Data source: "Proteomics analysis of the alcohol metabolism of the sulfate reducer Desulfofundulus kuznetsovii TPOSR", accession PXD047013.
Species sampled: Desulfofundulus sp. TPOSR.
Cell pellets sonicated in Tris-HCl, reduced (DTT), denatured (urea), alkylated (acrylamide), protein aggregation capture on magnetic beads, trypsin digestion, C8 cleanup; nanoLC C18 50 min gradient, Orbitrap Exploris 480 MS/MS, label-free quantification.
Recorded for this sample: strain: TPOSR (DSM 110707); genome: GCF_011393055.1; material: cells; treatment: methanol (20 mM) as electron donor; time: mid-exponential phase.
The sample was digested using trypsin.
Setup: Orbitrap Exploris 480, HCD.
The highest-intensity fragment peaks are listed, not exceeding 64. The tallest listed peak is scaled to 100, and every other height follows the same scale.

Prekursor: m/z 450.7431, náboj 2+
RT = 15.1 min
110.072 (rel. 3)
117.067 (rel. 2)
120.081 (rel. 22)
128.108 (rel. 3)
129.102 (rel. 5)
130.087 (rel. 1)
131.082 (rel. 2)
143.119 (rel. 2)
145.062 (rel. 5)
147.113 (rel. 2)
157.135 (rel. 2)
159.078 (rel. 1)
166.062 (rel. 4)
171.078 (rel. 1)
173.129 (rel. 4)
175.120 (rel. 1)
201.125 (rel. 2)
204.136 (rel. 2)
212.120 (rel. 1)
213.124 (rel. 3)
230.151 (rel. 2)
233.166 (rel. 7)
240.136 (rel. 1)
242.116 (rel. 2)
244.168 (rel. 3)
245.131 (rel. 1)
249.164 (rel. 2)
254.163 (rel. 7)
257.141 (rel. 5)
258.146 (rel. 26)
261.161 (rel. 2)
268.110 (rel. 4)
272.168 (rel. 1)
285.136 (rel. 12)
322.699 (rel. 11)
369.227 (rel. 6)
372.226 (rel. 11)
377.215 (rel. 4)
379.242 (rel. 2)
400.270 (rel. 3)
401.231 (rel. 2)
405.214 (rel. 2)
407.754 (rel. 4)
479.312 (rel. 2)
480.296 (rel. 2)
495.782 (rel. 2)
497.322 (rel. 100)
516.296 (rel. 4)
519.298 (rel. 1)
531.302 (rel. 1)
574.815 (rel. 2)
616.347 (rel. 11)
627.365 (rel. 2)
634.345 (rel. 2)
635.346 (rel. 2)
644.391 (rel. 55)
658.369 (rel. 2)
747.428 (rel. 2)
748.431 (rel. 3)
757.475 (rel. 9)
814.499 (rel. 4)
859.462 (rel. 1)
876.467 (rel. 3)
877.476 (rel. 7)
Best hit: FHPFPAGK (almost certain)
PTMs: none
Formula: C45H61N11O9
Calculated mass: 899.4654 Da
From protein: Protein-glutamate methylesterase/protein-glutamine glutaminase (cheB, A0A1M6K171)
Measured neutral mass: 899.472 Da
Cleavage: one end was not made by the enzyme
Stretches of unproven order: F1-H2, P5-A6
Fragment matches: y1 = 147.113, y2 = 204.136, y4 = 372.226, y5 = 519.298, y6 = 616.347, b2 = 285.136, y1-18 = 129.102, y1-17 = 130.087, y3-17 = 258.146, a2 = 257.141, imm H = 110.072, imm F = 120.081